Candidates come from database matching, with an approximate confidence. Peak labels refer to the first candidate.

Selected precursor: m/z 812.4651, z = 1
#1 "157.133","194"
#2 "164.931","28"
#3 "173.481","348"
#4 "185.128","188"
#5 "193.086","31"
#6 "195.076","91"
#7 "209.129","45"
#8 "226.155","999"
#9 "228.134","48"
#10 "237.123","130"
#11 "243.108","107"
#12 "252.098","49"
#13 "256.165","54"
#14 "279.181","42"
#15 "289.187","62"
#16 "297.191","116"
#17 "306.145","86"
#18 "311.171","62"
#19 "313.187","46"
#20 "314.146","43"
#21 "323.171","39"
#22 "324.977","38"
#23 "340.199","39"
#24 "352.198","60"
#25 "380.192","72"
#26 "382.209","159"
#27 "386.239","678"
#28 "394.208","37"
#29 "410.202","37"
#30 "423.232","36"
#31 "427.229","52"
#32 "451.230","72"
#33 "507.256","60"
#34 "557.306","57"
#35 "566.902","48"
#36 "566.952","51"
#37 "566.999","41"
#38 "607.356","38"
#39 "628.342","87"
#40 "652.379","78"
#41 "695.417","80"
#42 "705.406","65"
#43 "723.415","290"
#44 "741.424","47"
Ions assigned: 289.187 [y3 +KAA], 386.239 [y4 +P], 557.306 [y6 +GN], 628.342 [y7 +A], 741.424 [y8 +L], 185.128 [b2 +AL], 256.165 [b3 +A], 313.187 [b4 +G], 427.229 [b5 +N], 652.379 [b7 +PK], 723.415 [b8 +A], 410.202 [b5-NH3], 507.256 [b6-NH3], 705.406 [b8-H2O], 157.133 [a2], 695.417 [a8], 243.108 [int AGN], 297.191 [int PKA], 340.199 [int NPK]
Ranking:
1. ALAGNPKAA (0.99)
Modified residues: none; Chemical formula: C35H61N11O11; Cleavages seen: 8 of 8; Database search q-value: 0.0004; Species: Homo sapiens

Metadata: Sample from Homo sapiens. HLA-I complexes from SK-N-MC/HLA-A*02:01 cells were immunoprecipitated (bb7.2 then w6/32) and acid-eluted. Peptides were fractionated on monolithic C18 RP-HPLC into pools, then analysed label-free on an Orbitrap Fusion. Conditions of this sample: run type: fraction series; strain: SK-N-MC expressing HLA-A*02:01; material: cells; health: Ewing sarcoma; treatment: interferon gamma; dose: 100 IU/mL; time: 24 h; extract: HLA class I peptides (bb7.2 immunoprecipitation); fraction: 7. Was there a digestion step? No, the peptides were measured without protease treatment. Fragmentation: HCD; instrument: Orbitrap Fusion.